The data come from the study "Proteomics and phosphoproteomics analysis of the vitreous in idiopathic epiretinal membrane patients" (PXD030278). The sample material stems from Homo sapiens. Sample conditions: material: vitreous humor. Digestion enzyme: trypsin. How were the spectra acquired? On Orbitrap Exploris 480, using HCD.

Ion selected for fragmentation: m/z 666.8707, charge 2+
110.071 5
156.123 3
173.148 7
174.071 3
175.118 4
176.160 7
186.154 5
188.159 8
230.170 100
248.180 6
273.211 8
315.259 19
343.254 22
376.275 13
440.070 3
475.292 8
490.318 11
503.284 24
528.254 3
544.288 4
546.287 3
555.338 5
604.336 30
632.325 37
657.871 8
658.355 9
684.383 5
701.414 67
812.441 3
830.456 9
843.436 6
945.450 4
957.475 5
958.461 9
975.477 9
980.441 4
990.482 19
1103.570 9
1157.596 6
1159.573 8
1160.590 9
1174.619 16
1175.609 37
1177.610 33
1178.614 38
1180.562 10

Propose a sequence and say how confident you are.
[TMT6plex]-LC[Carbamidomethyl]EPNNK[TMT6plex] (0.98)

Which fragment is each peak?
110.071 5 ?
156.123 3 ?
173.148 7 ?
174.071 3 ?
175.118 4 ?
176.160 7 ?
186.154 5 ?
188.159 8 ?
230.170 100 tag ion
248.180 6 ?
273.211 8 ?
315.259 19 a1
343.254 22 b1
376.275 13 y1
440.070 3 ?
475.292 8 a2
490.318 11 y2
503.284 24 b2
528.254 3 ?
544.288 4 ?
546.287 3 ?
555.338 5 ?
604.336 30 a3
632.325 37 b3
657.871 8 precursor-H2O++
658.355 9 precursor-NH3++
684.383 5 y4-NH3
701.414 67 y4
812.441 3 y5-H2O
830.456 9 y5
843.436 6 ?
945.450 4 ?
957.475 5 b6
958.461 9 ?
975.477 9 ?
980.441 4 ?
990.482 19 y6
1103.570 9 ?
1157.596 6 ?
1159.573 8 ?
1160.590 9 ?
1174.619 16 ?
1175.609 37 ?
1177.610 33 ?
1178.614 38 ?
1180.562 10 ?